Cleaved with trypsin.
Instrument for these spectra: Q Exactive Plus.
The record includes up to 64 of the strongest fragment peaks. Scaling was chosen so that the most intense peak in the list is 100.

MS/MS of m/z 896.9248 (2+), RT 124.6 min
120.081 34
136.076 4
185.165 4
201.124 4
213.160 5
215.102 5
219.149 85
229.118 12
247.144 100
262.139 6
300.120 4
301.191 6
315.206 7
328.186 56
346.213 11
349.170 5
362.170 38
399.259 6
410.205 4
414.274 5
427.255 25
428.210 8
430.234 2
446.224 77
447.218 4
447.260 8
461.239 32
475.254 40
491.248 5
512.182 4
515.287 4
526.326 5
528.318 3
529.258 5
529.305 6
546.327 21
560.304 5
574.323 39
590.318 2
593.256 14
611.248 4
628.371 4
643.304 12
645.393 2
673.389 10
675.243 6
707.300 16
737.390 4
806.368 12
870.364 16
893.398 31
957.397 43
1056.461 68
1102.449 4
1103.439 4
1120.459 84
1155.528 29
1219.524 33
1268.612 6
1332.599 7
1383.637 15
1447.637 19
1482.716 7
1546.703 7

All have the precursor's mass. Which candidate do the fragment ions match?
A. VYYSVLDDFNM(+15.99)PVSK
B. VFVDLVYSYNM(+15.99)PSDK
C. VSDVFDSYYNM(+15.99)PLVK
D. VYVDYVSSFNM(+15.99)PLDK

VFVDLVYSYNM(+15.99)PSDK, labeled B. Compare the matched b and y ions: 0 for A, 17 for B, 0 for C and 1 for D.

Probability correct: 0.99
Labelled peaks:
b2 247.14
a2 219.15
y9 1120.46
y4 446.22
y9-CH4SO 1056.46
VDL internal 328.19
y8 957.40
FVDL internal 475.25
b5 574.32
FVD internal 362.17
immonium F 120.08
y10 1219.52
b4 461.24
y8-CH4SO 893.40
y10-CH4SO 1155.53
VDLV internal 427.26
a5 546.33
y12 1447.64
y6 707.30
y7 870.36
y12-CH4SO 1383.64
y5 593.26
y7-CH4SO 806.37
DL internal 229.12
y6-CH4SO 643.30
b3 346.21
b6 673.39
y4-H2O 428.21
y13-CH4SO 1482.72
y11 1332.60
y13 1546.70
y2 262.14
y11-CH4SO 1268.61
y5-CH4SO 529.26
LV internal 213.16
VD internal 215.10
DLVY internal 491.25
y3 349.17
PSD internal 300.12
y9-NH3 1103.44
y9-H2O 1102.45
SYNM(+15.99) internal 512.18
immonium Y 136.08
DL-CO internal 201.12
LV-CO internal 185.17
a6 645.39